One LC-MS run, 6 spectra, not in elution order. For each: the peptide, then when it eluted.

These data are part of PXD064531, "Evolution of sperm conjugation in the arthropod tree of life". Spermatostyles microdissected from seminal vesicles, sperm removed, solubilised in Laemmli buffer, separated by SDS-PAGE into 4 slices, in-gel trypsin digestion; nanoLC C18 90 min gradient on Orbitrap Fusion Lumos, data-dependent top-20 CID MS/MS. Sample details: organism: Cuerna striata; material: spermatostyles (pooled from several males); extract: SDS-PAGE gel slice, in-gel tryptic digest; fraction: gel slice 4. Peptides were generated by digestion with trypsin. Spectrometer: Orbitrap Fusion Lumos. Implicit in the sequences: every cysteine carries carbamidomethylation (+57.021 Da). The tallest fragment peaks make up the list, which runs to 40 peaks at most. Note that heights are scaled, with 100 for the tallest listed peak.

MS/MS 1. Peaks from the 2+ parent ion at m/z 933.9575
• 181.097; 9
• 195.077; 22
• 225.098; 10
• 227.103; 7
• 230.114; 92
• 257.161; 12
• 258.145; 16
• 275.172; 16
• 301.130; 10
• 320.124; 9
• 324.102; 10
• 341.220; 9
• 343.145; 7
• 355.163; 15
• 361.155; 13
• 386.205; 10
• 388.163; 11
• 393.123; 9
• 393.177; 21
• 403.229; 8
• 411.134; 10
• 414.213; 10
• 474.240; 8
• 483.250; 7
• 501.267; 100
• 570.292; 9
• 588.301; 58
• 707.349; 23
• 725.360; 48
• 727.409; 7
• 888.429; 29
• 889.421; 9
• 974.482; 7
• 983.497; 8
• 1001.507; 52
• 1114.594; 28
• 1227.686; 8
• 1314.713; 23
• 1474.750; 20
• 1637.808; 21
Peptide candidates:
- TQYCSLILYHSPEQK | 99%
Annotated peaks: internal HS (225.098); internal PE (227.103); b2 (230.114); y2-H2O (257.161); y2-NH3 (258.145); y2 (275.172); internal YH (301.130); internal YC (324.102); internal CSL-H2O (343.145); internal PEQ (355.163); internal CSL (361.155); y3-H2O (386.205); internal YHS (388.163); internal YCS-H2O (393.123); b3 (393.177); internal YCS (411.134); internal LYH (414.213); internal CSLI (474.240); y4-H2O (483.250); y4 (501.267); y5-H2O (570.292); y5 (588.301); y6-H2O (707.349); y6 (725.360); y7 (888.429); y8-H2O (983.497); y8 (1001.507); y9 (1114.594); y10 (1227.686); y11 (1314.713); y12 (1474.750); y13 (1637.808)
RT (min): 66.1

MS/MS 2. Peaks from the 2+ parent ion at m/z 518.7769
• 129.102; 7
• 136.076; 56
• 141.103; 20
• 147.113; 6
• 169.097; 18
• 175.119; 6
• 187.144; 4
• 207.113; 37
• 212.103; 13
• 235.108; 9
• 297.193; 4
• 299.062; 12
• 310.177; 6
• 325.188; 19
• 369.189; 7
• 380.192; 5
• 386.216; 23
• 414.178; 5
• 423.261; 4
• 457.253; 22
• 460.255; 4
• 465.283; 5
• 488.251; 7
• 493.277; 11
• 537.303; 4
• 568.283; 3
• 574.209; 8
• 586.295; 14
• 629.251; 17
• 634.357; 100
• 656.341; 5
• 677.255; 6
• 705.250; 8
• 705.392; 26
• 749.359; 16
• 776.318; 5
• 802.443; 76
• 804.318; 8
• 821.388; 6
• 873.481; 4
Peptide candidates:
- YAPAPNIYK | 99%
Annotated peaks: y1-H2O (129.102); imm. Y (136.076); internal AP-CO (141.103); y1 (147.113); internal AP (169.097); a2 (207.113); internal PN (212.103); b2 (235.108); y2 (310.177); internal PNI (325.188); internal PAPN (380.192); y3 (423.261); internal PNIY (488.251); internal PAPNI (493.277); y4 (537.303); y5 (634.357); internal PAPNIY (656.341); y6 (705.392); y7 (802.443); y8 (873.481)
Probably mixed in: FEHCMVYEAPNR (3+, m/z 518.23): y1 (175.119); y3 (386.216); b3 (414.178); y4 (457.253); b4 (574.209); y5 (586.295); b5 (705.250); y6 (749.359); b6 (804.318)
RT (min): 50.3

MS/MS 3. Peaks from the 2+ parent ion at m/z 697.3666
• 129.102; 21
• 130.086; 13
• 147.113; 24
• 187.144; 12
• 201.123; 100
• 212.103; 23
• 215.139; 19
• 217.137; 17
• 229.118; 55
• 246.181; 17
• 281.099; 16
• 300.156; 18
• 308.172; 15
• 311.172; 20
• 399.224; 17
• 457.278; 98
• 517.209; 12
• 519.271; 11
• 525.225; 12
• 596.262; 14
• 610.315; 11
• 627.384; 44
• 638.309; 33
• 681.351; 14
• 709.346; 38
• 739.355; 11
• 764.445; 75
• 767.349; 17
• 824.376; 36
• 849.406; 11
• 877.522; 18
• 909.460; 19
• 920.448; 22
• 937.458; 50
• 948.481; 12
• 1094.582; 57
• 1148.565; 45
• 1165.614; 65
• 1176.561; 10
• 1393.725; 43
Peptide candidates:
- DLAGCIHGLPNVK | 99%
Annotated peaks: y1-H2O (129.102); y1-NH3 (130.086); y1 (147.113); a2 (201.123); internal PN (212.103); b2 (229.118); y2 (246.181); b3 (300.156); internal IHG (308.172); internal PNV (311.172); y4 (457.278); b5 (517.209); y6 (627.384); a7 (739.355); y7 (764.445); b7 (767.349); b8 (824.376); y8 (877.522); a9 (909.460); b9 (937.458); y10 (1094.582); b11 (1148.565); y11 (1165.614); parent (1393.725)
RT (min): 68.3

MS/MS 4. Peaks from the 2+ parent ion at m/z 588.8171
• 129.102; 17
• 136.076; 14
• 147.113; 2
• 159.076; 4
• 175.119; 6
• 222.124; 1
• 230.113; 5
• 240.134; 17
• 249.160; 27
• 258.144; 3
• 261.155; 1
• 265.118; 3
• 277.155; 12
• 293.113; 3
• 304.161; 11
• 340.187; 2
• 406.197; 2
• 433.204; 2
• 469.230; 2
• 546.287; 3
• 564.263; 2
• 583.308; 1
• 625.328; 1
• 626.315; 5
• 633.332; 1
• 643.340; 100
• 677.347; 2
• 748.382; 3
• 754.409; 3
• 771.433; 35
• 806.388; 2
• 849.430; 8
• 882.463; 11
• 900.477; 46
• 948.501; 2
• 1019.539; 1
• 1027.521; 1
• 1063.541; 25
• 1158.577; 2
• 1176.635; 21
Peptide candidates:
- LYEKPLEER | 99%
Annotated peaks: imm. Y (136.076); y1 (175.119); internal EK-H2O (240.134); a2 (249.160); internal EK (258.144); internal YE-CO (265.118); b2 (277.155); internal YE (293.113); y2 (304.161); internal PLE (340.187); b3 (406.197); y3 (433.204); internal PLEE (469.230); y4 (546.287); y5-H2O (625.328); y5-NH3 (626.315); y5 (643.340); y6-NH3 (754.409); y6 (771.433); y7-H2O (882.463); y7 (900.477); y8 (1063.541)
RT (min): 39.8

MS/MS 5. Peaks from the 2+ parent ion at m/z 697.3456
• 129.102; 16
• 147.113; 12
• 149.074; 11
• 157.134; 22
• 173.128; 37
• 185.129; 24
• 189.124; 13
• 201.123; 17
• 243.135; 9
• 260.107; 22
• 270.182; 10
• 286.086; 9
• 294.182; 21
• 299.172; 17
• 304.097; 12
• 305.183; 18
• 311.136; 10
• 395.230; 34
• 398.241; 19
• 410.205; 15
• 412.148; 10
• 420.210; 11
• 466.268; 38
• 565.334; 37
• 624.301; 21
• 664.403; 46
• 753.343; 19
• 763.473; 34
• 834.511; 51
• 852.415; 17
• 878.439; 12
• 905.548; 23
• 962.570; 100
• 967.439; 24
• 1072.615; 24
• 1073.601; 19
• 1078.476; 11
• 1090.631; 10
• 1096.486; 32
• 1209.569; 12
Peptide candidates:
- ALIEDVEGFDTGK | 99%
Annotated peaks: y1-H2O (129.102); y1 (147.113); a2 (157.134); b2 (185.129); y3 (305.183); y4 (420.210); y6 (624.301); y7 (753.343); y8 (852.415); y9 (967.439); y10-H2O (1078.476); y10 (1096.486); y11 (1209.569)
Probably mixed in: GDMQGAAVVVATFK (2+, m/z 697.36): y2 (294.182); b3 (304.097); y3 (395.230); y4 (466.268); y5 (565.334); y6 (664.403); y7 (763.473); y8 (834.511); y9 (905.548); y10 (962.570); y11 (1090.631)
RT (min): 80.0

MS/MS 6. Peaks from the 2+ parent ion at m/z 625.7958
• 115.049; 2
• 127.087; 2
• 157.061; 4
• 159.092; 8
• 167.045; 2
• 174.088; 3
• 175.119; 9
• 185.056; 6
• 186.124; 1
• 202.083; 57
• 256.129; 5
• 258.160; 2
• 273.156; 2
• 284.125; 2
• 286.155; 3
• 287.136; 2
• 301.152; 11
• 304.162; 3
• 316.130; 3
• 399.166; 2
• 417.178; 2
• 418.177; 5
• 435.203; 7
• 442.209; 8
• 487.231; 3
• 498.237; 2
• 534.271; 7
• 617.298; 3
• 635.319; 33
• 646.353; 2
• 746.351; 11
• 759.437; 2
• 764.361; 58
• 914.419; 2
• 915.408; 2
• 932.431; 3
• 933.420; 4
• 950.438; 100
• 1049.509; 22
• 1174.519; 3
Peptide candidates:
- SNVWETVMER | 99%
Annotated peaks: imm. W (159.092); a2 (174.088); y1 (175.119); b2-NH3 (185.056); b2 (202.083); a3 (273.156); b3-NH3 (284.125); y2-H2O (286.155); y2-NH3 (287.136); b3 (301.152); y2 (304.162); internal WE (316.130); internal WET-H2O (399.166); internal WET (417.178); y3-NH3 (418.177); y3 (435.203); b4 (487.231); y4 (534.271); y5 (635.319); y6-H2O (746.351); y6 (764.361); y7-H2O (932.431); y7-NH3 (933.420); y7 (950.438); y8 (1049.509)
RT (min): 78.9